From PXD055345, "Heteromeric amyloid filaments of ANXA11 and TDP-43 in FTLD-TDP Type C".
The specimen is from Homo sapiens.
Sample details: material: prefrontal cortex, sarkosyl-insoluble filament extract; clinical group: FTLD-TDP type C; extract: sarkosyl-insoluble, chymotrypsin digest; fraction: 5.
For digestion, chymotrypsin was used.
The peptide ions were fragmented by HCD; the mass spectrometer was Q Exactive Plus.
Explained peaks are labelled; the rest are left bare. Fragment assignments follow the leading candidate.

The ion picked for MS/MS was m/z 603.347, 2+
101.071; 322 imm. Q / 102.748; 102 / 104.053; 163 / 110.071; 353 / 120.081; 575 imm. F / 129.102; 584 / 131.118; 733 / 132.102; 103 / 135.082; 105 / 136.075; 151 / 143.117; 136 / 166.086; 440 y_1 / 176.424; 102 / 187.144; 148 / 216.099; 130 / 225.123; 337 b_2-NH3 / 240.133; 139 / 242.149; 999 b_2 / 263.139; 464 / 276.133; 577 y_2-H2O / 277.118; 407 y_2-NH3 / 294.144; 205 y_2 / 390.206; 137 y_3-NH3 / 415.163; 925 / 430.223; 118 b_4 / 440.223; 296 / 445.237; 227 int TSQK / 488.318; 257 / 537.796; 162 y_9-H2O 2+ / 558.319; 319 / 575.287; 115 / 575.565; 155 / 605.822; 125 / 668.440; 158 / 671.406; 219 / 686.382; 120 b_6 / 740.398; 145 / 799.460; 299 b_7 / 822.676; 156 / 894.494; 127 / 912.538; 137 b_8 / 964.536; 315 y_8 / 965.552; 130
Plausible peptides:
#1 LQTSQKIIQF (prob. 99%)
Molecular formula: C55H92N14O16
Monoisotopic mass: 1204.6816 Da
Intensity explained: 45%
Cleavages seen: 6 of 9
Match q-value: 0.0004
Protein match: Ethanolamine-phosphate cytidylyltransferase (PCYT2, Q99447)
Precursor neutral mass: 1204.679 Da
Residues the ladder does not order: L1-Q2, T3-S4, Q5-K6